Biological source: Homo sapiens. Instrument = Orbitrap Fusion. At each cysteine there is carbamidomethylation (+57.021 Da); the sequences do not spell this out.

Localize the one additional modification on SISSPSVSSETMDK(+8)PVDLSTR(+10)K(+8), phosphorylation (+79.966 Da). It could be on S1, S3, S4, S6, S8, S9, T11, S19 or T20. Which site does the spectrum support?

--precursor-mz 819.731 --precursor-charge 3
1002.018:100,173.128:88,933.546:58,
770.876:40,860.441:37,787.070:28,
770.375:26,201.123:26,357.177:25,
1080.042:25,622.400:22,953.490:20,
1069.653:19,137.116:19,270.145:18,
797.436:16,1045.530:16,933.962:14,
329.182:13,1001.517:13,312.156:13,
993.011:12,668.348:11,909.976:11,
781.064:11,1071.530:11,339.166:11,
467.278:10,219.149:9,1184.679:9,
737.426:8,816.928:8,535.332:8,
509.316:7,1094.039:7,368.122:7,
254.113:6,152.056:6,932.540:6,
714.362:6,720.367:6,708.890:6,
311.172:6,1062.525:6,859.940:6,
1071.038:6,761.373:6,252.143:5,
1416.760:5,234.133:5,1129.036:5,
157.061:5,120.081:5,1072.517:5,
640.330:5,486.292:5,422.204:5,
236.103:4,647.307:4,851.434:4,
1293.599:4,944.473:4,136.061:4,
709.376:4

Modification site S3, peptide SIS(ph)SPSVSSETMDK(+8)PVDLSTR(+10)K(+8). Supporting ion data: b3 at 368.122 and y19(2+) at 1045.530. Fit: S3, not S4. Compatible with b2 at 201.123 and y20(2+) at 1129.036: S3. Not compatible: S1. Localization to S3 is in line with y17(2+) at 953.490, y18(2+) at 1002.018 and y19(2+) at 1045.530; localization to S6 is not.

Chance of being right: 95%
Next best: SISS(ph)PSVSSETMDK(+8)PVDLSTR(+10)K(+8) 5%
Fragment assignments (top candidate): y4 at 509.32, y5 at 622.40, y6 at 737.43, y8 at 933.55, y8(2+) at 467.28, y9 at 1069.65, y9(2+) at 535.33, y10 at 1184.68, y12 at 1416.76, y12(2+) at 708.89, y14(2+) at 816.93, y15(2+) at 860.44, y16(2+) at 909.98, y17(2+) at 953.49, y18(2+) at 1002.02, y19(2+) at 1045.53, y20(2+) at 1129.04, b2 at 201.12, b3 at 368.12, y1-H2O at 137.12, y15-H2O(2+) at 851.43, y18-H2O(2+) at 993.01, y20-H3PO4(2+) at 1080.04, b3-H3PO4 at 270.15, b4-H3PO4 at 357.18, b7-H3PO4 at 640.33, a2 at 173.13, p-H3PO4(3+) at 787.07, int. DK(+8) at 252.14, int. PVD at 312.16